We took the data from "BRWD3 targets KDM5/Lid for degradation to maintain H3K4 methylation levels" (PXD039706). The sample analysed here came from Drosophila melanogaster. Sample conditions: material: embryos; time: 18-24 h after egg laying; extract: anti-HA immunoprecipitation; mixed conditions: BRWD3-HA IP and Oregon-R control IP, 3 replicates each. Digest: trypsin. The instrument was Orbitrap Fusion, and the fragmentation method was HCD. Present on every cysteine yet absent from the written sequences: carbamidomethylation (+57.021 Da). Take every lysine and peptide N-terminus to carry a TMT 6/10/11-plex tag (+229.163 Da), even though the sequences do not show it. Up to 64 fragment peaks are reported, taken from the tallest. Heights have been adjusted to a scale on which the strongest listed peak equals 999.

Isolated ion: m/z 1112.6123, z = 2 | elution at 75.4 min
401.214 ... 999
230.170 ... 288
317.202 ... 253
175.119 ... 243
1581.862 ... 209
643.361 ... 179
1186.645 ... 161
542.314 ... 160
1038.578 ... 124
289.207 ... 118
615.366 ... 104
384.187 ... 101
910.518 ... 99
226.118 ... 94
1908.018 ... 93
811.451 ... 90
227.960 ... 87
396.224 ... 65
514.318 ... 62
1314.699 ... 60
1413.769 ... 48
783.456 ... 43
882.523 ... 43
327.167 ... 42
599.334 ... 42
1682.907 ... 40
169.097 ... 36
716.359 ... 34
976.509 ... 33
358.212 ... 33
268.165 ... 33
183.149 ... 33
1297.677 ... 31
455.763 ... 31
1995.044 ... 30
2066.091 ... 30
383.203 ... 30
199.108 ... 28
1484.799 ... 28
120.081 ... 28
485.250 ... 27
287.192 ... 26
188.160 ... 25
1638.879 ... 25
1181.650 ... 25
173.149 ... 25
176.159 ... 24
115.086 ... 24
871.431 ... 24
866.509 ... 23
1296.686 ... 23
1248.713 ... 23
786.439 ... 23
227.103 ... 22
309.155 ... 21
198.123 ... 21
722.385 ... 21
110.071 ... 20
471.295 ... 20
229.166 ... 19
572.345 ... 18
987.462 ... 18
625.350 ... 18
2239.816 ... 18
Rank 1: SPQTPAVQPIFITVDPER
Match confidence: very high, 99%
Competing matches: -
Formula: C98[13C]4H163N24[15N]O30
Calculated mass: 2223.2102 Da
Intensity explained: 87%
Backbone bonds with an ion: 11 of 17
Source protein: AT19154p (Scox, Q9VMX4)
Protein positions: 134-151
Observed mass: 2223.210 Da
Interpreted peaks: 175.12: y1, 401.21: y3, 716.36: y6, 976.51: y8, 1186.65: y10, 1314.70: y11, 1413.77: y12, 1484.80: y13, 1581.86: y14, 1682.91: y15, 1908.02: y17, 317.20: b1, 542.31: b3, 643.36: b4, 811.45: b6, 910.52: b7, 1038.58: b8, 1248.71: b10, 383.20: y3-H2O, 384.19: y3-NH3, 1296.69: y11-H2O, 1297.68: y11-NH3, 625.35: b4-H2O, 289.21: a1, 514.32: a3, 615.37: a4, 783.46: a6, 882.52: a7, 169.10: int(PA), 198.12: int(PQ-CO), 199.11: int(TP), 226.12: int(PQ), 227.10: int(PE), 268.17: int(PAV), 309.16: int(PQT-H2O), 327.17: int(PQT), 358.21: int(PIF), 396.22: int(PAVQ), 471.30: int(PIFI), 572.35: int(PIFIT), 120.08: imm F, 230.17: whole tag